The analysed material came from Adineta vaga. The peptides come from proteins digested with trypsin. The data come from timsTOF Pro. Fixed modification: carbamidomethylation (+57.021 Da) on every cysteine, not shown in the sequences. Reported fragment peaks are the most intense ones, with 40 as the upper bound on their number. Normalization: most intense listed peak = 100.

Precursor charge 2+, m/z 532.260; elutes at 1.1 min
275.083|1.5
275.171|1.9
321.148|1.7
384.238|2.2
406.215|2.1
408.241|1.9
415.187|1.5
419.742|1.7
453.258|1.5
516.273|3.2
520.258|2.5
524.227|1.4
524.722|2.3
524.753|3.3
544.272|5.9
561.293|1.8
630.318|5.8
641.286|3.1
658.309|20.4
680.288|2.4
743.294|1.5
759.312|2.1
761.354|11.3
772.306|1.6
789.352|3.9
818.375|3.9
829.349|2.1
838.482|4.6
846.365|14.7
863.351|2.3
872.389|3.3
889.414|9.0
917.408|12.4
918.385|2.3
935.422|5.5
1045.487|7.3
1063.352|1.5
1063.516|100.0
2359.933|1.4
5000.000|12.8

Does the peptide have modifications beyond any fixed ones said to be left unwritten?
No, nothing to report.

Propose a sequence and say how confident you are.
RVQCNMGAK
Reliability: very strong

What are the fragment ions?
* 1063.516 = precursor+
* 658.309 = b5+
* 846.365 = b7+
* 917.408 = b8+
* 761.354 = a6+
* 889.414 = a8+
* 544.272 = b4+
* 630.318 = a5+
* 818.375 = a7+
* 789.352 = b6+
* 516.273 = a4+
* 641.286 = b5-NH3+
* 520.258 = y5+
* 680.288 = y6+
* 384.238 = b3+
* 406.215 = y4+
* 829.349 = b7-NH3+
* 275.171 = y3+
* 321.148 = b5-NH3++

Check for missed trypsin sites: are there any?
Missed after R1; count 1.